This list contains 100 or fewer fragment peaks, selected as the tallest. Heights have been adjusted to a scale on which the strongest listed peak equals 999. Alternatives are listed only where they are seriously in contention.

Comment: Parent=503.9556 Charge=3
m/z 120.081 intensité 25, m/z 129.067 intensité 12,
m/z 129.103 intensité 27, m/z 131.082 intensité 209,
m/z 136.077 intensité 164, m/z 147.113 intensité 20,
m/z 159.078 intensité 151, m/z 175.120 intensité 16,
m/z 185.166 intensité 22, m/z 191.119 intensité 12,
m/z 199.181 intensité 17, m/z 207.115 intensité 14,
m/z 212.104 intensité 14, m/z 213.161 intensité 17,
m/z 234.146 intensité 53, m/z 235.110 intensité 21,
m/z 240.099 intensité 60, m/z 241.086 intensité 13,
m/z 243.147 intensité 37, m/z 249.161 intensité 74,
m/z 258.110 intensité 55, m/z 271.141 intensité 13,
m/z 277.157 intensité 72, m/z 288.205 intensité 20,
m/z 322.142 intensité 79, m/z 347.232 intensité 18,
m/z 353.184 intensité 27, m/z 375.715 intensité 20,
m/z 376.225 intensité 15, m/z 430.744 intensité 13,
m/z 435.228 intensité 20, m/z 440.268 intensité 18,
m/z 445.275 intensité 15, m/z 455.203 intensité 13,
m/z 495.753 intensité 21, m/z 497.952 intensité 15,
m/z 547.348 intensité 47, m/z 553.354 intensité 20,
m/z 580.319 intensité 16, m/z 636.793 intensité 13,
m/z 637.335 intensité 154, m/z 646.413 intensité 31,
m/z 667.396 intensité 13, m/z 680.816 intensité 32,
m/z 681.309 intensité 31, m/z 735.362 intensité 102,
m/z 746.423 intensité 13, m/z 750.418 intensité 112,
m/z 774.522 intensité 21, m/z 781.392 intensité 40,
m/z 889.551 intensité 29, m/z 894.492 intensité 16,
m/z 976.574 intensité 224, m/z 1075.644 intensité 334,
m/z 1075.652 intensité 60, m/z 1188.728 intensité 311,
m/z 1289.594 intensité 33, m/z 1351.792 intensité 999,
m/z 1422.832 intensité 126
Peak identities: 147.113 y1, 234.146 y2, 347.232 y3, 547.348 y5, 646.413 y6, 445.275 y8²⁺, 976.574 y9, 1075.644 y10, 1188.728 y11, 1351.792 y12, 1422.832 y13, 159.078 b2, 322.142 b3, 435.228 b4, 129.103 y1-H2O, 667.396 y12-H2O²⁺, 131.082 a2, 497.952 p-H2O³⁺, 185.166 int LV-CO, 207.115 int AY-CO, 213.161 int LV, 235.110 int AY, 249.161 int YL-CO, 277.157 int YL, 376.225 int YLV, 136.077 imm(Y)
Leading candidate: SAYLVSDKVTVISK, very high, 99%
Mods: none
Formula: C68H116N16O22
Matched intensity: 74%
Bonds covered: 11 of 13
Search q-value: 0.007
Protein: Heat shock protein 90 (HSP-90, Q8I8Z4)
Position in protein: 102-115
Precursor neutral mass: 1508.845 Da
Cleavage: one end was not made by the enzyme
Order not fixed by the main ion series: D7-K8, T10-V11

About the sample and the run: The sample originates from Diplonema papillatum. Conditions of this sample: strain: ATCC 50162; material: cells; medium: ocean salt medium with 1% horse serum and 0.04% yeast extract; time: late exponential phase. Proteolysis: trypsin. Tandem mass spectra were obtained on LTQ Orbitrap Elite. The software merged each recognised isotope cluster into one peak at charge 1.